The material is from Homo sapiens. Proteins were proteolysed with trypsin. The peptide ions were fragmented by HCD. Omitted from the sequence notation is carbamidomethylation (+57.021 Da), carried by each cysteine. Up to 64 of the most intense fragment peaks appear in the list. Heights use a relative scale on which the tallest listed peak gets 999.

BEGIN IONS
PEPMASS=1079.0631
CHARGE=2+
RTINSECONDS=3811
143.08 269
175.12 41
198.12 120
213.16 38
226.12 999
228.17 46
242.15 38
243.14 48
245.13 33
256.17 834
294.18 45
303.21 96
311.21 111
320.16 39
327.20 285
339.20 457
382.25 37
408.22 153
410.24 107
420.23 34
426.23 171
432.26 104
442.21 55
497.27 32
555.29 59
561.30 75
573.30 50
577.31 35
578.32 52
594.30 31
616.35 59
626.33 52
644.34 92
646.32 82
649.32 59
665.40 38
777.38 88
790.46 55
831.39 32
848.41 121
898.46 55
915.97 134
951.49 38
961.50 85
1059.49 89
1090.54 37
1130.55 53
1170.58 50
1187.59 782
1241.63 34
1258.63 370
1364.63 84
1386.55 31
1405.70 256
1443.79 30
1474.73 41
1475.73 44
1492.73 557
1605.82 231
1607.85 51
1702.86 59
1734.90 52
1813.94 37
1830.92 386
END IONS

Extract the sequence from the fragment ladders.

The precursor m/z of 1079.0631 at charge 2+ translates to a neutral mass of 2156.112 Da.

Reading the y ions from the C-terminus, with water plus a proton (19.018) as the start:
y2 303.21: +284.19 = a gap that could be K + R
y3 432.26: +129.05 = E
y4 561.30: +129.04 = E
y6 777.38: +216.08 = a gap that could be D + T, or E + S
y7 848.41: +71.03 = A
y8 961.50: +113.09 = L/I
y9 1090.54: +129.04 = E
y10 1187.59: +97.05 = P
y11 1258.63: +71.04 = A
y12 1405.70: +147.07 = F
y13 1492.73: +87.03 = S
y14 1605.82: +113.09 = L/I
y16 1830.92: +225.10 = a gap that could be P + Q
Whole peptide (MH+) minus the last y ion: 326.20 = a gap, not read here

b ladder from the N-terminus, baseline proton = 1.007:
b? 143.08: +142.07 = possibly A + A
b? 256.17: +113.09 = L/I
b? 327.20: +71.03 = A
b? 665.40: +338.20 = a gap, not read here

The steps fix (142.07 Da)LA(225.10 Da)LSFAPELA(216.08 Da)EE(284.19 Da), where a mass stands for residues that they leave open. L is written for L/I.

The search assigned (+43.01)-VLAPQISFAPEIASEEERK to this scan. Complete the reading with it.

- (+43.01)-V: calculated 142.074, observed 142.07
- PQ: calculated 225.111, observed 225.10
- SE: calculated 216.075, observed 216.08
- RK: calculated 284.196, observed 284.19
Calculated mass 2156.111 Da; observed 2156.112 Da.

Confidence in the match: high, 99%
Ions assigned: b1 at 143.08, int. PQ-CO at 198.12, int. PQ at 226.12, a2 at 228.17, int. QI at 242.15, b2 at 256.17, y2 at 303.21, b3 at 327.20, int. PQI at 339.20, int. LAPQ at 410.24, int. PQIS at 426.23, y3 at 432.26, y4 at 561.30, int. PQISF at 573.30, y10(2+) at 594.30, int. PQISFA at 644.34, b6 at 665.40, y6 at 777.38, y7-NH3 at 831.39, y7 at 848.41, y16(2+) at 915.97, y17(2+) at 951.49, y8 at 961.50, y9 at 1090.54, y10 at 1187.59, y11 at 1258.63, y12 at 1405.70, y13 at 1492.73, y14 at 1605.82, y16 at 1830.92